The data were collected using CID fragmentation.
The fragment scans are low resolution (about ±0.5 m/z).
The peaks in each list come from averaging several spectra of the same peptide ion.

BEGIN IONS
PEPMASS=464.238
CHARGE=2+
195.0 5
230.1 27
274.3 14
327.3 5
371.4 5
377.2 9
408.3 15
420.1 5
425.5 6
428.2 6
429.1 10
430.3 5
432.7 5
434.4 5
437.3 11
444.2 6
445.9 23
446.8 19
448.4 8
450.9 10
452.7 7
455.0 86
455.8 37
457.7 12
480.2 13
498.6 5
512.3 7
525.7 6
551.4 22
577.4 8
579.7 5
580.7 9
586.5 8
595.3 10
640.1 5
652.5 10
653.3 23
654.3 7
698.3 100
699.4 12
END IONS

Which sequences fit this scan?
TQFAFTGR
Chance of being right: 0.95

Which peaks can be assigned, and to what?
230.1 b2
377.2 b3
448.4 b4
455.0 precursor-H2O++
480.2 y4
551.4 y5
577.4 b5-H2O
595.3 b5
698.3 y6
699.4 y6 isotope

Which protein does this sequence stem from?
Uncharacterized protein P4H10.18c (SPBP4H10.18c, Q9P7D1), residues 125 to 132.

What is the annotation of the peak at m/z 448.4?
m/z 448.4 is identified as b4, representing the first 4 residues (TQFA), charge 1+.

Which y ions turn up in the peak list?
y4, y5 and y6.